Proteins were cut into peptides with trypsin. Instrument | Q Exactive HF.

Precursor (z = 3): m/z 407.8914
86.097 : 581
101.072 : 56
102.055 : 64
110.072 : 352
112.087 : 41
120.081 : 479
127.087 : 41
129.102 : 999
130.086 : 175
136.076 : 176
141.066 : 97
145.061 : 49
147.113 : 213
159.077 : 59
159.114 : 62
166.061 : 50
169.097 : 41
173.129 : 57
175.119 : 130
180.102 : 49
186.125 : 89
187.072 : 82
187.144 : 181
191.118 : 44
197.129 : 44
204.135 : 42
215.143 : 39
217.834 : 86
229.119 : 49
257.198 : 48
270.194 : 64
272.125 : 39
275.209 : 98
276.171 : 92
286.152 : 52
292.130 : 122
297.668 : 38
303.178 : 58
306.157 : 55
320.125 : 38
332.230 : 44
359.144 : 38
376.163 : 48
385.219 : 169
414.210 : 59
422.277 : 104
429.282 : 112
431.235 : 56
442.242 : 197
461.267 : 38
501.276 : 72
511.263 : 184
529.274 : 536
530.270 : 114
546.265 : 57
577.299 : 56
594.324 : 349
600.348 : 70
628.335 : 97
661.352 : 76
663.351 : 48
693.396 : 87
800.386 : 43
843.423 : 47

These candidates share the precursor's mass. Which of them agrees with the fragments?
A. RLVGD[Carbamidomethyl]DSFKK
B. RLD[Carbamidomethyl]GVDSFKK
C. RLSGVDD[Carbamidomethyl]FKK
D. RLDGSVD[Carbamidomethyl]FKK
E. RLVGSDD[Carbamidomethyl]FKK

D, namely RLDGSVD[Carbamidomethyl]FKK.

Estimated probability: 0.90
What each peak is:
86.097 → imm L/I
112.087 → imm R-NH3
120.081 → imm F
127.087 → b2-NH3 2+
129.102 → y1-H2O
130.086 → y1-NH3
145.061 → int(GS)
147.113 → y1
229.119 → int(LD)
257.198 → y2-H2O
270.194 → b2
272.125 → int(VD[Carbamidomethyl])
275.209 → y2
276.171 → int(FK)
292.130 → int(D[Carbamidomethyl]F-CO)
297.668 → y4 2+
306.157 → b6-NH3 2+
320.125 → int(D[Carbamidomethyl]F)
385.219 → b3
422.277 → y3
442.242 → b4
501.276 → a5
511.263 → b5-H2O
529.274 → b5
577.299 → y4-NH3
594.324 → y4
600.348 → a6
628.335 → b6
693.396 → y5
800.386 → b7